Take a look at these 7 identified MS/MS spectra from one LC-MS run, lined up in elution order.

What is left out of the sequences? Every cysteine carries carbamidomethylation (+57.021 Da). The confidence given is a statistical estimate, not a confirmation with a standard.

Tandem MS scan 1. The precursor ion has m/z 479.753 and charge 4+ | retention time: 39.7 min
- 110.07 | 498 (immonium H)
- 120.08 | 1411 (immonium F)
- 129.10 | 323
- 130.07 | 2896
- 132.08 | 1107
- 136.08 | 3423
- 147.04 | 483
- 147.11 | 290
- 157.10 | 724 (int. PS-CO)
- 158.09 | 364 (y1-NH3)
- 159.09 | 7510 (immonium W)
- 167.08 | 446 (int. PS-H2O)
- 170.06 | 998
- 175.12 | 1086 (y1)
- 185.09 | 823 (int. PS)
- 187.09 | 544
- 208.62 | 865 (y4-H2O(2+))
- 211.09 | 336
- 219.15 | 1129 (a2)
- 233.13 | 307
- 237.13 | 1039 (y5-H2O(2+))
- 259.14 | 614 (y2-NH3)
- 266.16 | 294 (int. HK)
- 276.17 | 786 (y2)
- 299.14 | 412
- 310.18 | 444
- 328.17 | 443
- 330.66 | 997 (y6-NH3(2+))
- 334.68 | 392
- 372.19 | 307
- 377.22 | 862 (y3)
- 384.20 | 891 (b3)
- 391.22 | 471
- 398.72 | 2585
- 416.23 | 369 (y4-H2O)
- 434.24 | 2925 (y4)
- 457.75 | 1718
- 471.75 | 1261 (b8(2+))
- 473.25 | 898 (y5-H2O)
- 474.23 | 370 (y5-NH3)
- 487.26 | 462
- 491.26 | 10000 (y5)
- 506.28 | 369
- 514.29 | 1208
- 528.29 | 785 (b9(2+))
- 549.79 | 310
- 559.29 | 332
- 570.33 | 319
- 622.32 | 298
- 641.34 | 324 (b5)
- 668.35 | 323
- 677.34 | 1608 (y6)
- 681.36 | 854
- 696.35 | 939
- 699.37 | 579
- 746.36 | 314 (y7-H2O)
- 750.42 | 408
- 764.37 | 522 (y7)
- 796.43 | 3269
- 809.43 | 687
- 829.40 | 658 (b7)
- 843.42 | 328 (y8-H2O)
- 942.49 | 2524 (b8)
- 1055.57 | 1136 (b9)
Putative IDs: {"FVHKEMGIIPSWGGTTR": 0.99}

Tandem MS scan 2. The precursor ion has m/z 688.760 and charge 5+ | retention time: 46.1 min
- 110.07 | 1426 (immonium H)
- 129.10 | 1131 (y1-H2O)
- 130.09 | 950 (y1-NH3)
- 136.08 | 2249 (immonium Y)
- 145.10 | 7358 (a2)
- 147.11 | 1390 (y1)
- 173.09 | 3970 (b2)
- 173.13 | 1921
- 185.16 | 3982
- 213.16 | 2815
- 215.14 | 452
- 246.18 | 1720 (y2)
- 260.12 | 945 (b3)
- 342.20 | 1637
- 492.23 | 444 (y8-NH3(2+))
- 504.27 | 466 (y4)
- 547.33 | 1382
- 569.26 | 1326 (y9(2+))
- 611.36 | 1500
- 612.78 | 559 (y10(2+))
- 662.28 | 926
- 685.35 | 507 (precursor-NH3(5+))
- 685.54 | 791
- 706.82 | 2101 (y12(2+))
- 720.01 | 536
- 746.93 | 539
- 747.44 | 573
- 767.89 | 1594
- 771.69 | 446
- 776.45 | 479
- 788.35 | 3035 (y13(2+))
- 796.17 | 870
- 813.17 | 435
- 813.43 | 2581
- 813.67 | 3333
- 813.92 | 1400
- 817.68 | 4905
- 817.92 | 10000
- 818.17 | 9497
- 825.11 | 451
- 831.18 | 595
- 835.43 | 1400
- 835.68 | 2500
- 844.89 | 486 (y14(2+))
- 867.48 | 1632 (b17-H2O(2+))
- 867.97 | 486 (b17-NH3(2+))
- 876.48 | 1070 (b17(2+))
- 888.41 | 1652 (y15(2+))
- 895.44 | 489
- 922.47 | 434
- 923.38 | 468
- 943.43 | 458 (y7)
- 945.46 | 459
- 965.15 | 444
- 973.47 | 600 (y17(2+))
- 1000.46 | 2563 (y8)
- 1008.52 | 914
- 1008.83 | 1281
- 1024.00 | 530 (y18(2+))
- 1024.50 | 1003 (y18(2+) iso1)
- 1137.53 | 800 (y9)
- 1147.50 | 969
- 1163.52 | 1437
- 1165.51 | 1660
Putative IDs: {"TASLSGRTKLLHQTGLSLYSTSHGFYEEEVK": 0.99}

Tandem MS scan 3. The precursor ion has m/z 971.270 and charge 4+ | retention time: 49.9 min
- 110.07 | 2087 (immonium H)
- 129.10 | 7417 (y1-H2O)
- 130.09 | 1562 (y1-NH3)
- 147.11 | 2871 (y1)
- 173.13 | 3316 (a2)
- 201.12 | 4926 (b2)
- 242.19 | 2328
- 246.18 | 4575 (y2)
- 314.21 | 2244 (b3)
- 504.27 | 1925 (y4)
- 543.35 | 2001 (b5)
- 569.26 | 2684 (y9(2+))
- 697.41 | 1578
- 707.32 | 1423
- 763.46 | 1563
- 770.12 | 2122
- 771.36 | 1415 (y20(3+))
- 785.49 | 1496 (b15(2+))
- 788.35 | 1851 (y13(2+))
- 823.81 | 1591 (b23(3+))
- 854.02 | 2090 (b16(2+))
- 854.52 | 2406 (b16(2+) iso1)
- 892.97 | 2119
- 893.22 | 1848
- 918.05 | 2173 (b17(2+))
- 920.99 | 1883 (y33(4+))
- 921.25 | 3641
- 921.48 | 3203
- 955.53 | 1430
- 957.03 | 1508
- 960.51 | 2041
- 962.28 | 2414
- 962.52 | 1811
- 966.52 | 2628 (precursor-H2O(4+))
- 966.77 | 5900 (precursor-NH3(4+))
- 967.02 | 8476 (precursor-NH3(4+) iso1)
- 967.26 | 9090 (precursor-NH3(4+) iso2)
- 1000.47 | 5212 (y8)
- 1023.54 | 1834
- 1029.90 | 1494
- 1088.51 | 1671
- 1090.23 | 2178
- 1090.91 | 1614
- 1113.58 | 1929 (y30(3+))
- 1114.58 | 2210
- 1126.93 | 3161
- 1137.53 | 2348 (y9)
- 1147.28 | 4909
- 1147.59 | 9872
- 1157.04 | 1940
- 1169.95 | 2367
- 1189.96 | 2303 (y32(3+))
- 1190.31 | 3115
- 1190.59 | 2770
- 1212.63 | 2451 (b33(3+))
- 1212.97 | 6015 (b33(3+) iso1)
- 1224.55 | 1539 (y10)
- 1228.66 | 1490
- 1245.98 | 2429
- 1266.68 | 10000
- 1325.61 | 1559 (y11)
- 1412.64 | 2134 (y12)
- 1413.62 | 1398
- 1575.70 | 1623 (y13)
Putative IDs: {"SLLKTASLSGRTKLLHQTGLSLYSTSHGFYEEEVK selected as M+1": 0.90}

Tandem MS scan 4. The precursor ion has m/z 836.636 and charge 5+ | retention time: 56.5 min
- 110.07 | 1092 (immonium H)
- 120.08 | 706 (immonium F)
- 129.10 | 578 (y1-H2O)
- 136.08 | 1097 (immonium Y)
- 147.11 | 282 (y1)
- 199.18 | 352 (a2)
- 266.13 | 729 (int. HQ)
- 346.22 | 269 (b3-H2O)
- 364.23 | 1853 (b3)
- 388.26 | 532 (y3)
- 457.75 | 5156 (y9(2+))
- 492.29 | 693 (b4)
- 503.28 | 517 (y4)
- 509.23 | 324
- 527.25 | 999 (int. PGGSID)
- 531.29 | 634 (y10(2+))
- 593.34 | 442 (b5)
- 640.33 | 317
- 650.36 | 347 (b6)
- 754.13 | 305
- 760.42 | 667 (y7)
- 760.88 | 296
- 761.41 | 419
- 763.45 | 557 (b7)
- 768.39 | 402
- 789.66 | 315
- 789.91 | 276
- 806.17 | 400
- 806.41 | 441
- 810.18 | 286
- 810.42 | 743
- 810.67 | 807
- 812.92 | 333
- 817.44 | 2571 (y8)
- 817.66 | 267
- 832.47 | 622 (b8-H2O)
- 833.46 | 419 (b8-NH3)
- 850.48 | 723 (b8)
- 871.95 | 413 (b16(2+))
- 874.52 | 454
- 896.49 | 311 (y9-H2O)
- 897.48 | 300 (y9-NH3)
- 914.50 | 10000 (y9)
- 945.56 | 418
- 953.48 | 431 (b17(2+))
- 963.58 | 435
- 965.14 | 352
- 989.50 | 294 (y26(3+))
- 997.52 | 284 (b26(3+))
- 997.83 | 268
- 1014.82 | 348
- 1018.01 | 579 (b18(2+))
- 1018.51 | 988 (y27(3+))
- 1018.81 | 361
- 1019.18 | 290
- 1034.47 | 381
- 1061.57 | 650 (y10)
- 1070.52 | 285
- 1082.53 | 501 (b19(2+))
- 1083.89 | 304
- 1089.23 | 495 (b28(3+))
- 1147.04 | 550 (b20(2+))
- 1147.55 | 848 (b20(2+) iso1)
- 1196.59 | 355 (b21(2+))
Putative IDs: {"LLHQTGLSLYSTSHGFYEEEVKKTLQQFPGGSIDLQK": 0.99}

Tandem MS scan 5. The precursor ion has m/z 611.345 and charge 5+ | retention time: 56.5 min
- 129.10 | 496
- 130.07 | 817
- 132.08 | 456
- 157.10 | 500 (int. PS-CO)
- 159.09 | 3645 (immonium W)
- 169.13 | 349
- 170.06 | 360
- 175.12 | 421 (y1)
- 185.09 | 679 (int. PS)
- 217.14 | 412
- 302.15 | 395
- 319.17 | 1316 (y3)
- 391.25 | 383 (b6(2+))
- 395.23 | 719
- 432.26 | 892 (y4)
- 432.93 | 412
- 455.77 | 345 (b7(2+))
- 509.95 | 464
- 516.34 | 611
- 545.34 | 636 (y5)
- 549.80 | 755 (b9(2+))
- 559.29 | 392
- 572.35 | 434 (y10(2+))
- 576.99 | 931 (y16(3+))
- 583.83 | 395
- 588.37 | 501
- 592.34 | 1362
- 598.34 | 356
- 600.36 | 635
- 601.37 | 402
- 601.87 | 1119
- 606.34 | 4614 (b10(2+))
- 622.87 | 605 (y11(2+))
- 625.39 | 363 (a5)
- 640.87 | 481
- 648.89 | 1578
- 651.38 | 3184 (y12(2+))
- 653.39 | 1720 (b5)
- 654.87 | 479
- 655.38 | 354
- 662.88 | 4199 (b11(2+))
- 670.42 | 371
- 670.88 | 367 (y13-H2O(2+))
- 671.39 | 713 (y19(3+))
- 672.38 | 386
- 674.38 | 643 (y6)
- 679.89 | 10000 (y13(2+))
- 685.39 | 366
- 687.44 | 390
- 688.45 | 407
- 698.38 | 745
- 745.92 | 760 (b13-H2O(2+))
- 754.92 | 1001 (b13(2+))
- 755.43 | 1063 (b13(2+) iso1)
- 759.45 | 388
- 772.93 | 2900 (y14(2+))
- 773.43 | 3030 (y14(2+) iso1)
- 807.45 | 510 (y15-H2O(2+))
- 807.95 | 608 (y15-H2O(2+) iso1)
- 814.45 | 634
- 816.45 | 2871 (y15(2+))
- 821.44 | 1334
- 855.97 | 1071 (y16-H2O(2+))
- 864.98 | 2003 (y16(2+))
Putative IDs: {"IRFVHKEMGIIPSWGGTTRLVEIIGSR": 0.99}

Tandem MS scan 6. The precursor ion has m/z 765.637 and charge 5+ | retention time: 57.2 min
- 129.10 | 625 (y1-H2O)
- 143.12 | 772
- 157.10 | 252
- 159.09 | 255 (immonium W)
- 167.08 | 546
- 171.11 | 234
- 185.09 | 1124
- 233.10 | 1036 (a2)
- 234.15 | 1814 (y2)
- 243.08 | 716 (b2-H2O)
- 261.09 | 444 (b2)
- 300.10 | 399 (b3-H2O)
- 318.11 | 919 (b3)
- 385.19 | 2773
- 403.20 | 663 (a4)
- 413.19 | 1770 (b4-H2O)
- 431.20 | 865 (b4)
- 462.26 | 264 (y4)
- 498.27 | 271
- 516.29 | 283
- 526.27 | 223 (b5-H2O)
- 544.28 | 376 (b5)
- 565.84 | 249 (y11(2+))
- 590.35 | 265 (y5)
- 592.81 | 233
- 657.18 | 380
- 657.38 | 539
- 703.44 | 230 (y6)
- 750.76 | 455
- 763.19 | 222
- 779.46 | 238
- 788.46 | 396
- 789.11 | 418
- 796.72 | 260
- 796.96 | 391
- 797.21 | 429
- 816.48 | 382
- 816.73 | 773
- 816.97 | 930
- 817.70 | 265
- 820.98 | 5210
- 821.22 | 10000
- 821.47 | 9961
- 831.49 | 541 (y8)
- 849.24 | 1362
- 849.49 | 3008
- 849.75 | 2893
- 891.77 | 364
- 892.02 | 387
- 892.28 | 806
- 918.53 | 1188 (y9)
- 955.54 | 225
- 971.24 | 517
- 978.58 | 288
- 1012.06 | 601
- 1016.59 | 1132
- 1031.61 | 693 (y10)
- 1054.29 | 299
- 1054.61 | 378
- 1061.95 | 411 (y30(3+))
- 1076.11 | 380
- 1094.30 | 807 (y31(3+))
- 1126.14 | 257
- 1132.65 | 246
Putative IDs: {"EMGIIPSWGGTTRLVEIIGSRQALKVLSGALKLDSK": 0.90}

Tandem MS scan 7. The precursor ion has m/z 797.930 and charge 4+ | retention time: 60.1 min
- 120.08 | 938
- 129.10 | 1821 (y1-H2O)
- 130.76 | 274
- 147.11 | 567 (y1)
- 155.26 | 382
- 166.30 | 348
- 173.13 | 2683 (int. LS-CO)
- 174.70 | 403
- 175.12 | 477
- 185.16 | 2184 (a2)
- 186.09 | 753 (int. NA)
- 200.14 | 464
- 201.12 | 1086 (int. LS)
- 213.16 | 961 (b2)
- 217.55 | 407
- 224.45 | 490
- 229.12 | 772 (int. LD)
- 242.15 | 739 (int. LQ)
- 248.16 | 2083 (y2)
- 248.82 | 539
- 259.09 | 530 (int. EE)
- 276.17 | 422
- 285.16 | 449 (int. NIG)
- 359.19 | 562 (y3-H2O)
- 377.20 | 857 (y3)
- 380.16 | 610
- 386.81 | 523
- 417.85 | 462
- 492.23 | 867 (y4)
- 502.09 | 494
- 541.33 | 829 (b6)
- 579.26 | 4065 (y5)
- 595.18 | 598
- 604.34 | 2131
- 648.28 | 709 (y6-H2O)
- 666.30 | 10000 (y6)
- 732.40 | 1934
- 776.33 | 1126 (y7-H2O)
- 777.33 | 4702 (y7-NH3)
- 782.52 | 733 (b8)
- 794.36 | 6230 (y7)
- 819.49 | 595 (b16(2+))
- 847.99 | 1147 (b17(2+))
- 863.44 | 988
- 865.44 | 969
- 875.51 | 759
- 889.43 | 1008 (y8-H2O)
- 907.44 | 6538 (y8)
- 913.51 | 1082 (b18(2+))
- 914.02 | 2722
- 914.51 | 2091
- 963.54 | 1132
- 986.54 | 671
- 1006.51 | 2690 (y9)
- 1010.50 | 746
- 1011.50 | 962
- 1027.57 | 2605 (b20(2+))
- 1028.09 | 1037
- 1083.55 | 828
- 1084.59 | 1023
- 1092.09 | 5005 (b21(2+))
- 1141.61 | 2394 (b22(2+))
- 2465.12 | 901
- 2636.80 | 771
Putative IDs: {"VLSGALKLDSKNALNIGMVEEVLQSSDETK": 0.90}

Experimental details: The sample was sourced from Homo sapiens. Proteins were subjected to digestion with trypsin. Fragmentation was carried out by HCD.